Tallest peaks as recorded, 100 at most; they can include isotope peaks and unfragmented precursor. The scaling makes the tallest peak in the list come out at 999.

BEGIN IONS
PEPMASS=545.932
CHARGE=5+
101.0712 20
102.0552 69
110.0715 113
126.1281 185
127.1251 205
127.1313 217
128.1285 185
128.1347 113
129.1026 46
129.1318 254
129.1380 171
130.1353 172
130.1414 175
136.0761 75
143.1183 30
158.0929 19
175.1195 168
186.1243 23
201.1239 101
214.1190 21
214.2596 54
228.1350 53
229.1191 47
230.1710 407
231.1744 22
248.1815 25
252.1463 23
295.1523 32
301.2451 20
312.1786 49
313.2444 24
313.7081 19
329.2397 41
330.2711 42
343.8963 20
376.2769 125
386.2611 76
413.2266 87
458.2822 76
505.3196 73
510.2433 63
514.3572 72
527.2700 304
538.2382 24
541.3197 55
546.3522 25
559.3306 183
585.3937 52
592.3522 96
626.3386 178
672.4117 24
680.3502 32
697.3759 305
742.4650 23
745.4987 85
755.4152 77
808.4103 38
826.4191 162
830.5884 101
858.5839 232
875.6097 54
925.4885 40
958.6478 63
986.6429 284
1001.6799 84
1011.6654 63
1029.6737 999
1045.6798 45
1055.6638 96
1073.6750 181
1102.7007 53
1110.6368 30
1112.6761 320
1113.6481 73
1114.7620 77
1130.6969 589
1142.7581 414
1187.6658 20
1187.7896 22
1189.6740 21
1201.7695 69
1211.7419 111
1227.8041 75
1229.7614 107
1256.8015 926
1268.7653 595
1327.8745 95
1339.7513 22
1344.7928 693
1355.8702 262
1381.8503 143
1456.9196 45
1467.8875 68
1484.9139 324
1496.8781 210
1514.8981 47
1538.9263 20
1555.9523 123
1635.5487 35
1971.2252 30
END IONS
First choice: [TMT6plex]-TK[TMT6plex]GLQSGVDIGVK[TMT6plex]YSEK[TMT6plex] 0.99
Modifications: a TMT 6/10/11-plex tag on the N-terminus, a TMT 6/10/11-plex tag on K2, a TMT 6/10/11-plex tag on K13 and a TMT 6/10/11-plex tag on K17
Calculated monoisotopic mass: 2724.6197 Da
Explained intensity: 51%
Bond coverage: 14 of 16
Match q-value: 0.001
From protein: Calponin-2 (CNN2, Q99439)
Organism: Homo sapiens
Precursor neutral mass: 2724.624 Da
Peaks accounted for: 376.28 (y1) | 505.32 (y2) | 592.35 (y3) | 755.42 (y4) | 1112.68 (y5) | 1211.74 (y6) | 1268.77 (y7) | 1381.85 (y8) | 1496.88 (y9) | 745.50 (b3) | 858.58 (b4) | 986.64 (b5) | 1073.68 (b6) | 1130.70 (b7) | 1229.76 (b8) | 1344.79 (b9) | 1514.90 (b11) | 1971.23 (b13) | 1055.66 (b6-H2O) | 830.59 (a4) | 958.65 (a5) | 1045.68 (a6) | 1102.70 (a7) | 1201.77 (a8) | 514.36 (int. GVK[TMT6plex]) | 101.07 (imm Q) | 102.06 (imm E) | 136.08 (imm Y) | 230.17 (cleaved tag) | 126.13 (reporter) | 127.13 (reporter) | 127.13 (reporter) | 128.13 (reporter) | 128.13 (reporter) | 129.13 (reporter) | 129.14 (reporter) | 130.14 (reporter) | 130.14 (reporter) | 231.17 (cleaved tag iso1)

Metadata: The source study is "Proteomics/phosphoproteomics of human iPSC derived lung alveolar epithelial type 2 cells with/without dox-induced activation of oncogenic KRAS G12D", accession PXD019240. Origin (species): Homo sapiens. Sample conditions: strain: iPSC line with NKX2-1 GFP and SFTPC tdTomato reporters; material: iPSC-derived alveolar epithelial type 2 cells; genotype: doxycycline-inducible KRAS G12D in AAVS1; extract: whole proteome; tmt mix: doxycycline vs vehicle. The proteins had been digested by trypsin. MS instrument: Q Exactive HF-X. The software merged each recognised isotope cluster into one peak at charge 1.